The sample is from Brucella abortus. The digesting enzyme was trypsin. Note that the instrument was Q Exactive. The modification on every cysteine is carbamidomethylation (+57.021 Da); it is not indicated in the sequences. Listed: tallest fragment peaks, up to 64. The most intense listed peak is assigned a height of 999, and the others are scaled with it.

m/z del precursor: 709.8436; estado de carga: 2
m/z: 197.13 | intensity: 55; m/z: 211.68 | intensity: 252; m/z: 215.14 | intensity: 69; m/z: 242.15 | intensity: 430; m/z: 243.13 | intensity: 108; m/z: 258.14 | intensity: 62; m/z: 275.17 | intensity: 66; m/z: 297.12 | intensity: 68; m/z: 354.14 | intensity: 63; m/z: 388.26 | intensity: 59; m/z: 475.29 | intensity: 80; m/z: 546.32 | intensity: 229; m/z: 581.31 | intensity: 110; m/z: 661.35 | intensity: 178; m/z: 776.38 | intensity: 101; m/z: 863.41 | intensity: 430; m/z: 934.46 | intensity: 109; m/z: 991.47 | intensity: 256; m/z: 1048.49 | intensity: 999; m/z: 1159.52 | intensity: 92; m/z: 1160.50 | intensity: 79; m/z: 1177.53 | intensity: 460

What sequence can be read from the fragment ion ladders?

The precursor, m/z 709.8436 with charge state 2+, has neutral mass 1417.673 Da.

y ladder, read from the C-terminal end, beginning with water plus a proton (19.018):
y2 275.17: +256.15 = perhaps K + Q (order unknown)
y3 388.26: +113.09 = L/I
y4 475.29: +87.03 = S
y5 546.32: +71.03 = A
y6 661.35: +115.03 = D
y7 776.38: +115.03 = D
y8 863.41: +87.03 = S
y9 934.46: +71.05 = A
y10 991.47: +57.01 = G
y11 1048.49: +57.02 = G
y12 1177.53: +129.04 = E
Mass difference, last y ion to MH+: 241.15 = perhaps L/I + Q (order unknown)

Sequence with mass gaps: [241.15]EGGASDDASL[256.15]. Leu and Ile weigh the same, so both are written L.

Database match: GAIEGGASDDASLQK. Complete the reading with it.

Gap 241.15 -> GAI (241.143)
Gap 256.15 -> QK (256.154)
Whole peptide: calculated 1417.669 Da, measured 1417.673.

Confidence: high
Identified fragments: 275.17 (y(2)), 388.26 (y(3)), 475.29 (y(4)), 546.32 (y(5)), 661.35 (y(6)), 776.38 (y(7)), 863.41 (y(8)), 934.46 (y(9)), 991.47 (y(10)), 1048.49 (y(11)), 1177.53 (y(12)), 242.15 (b(3)), 258.14 (y(2)-NH3), 1159.52 (y(12)-H2O), 1160.50 (y(12)-NH3), 215.14 (internal IE-CO), 243.13 (internal IE)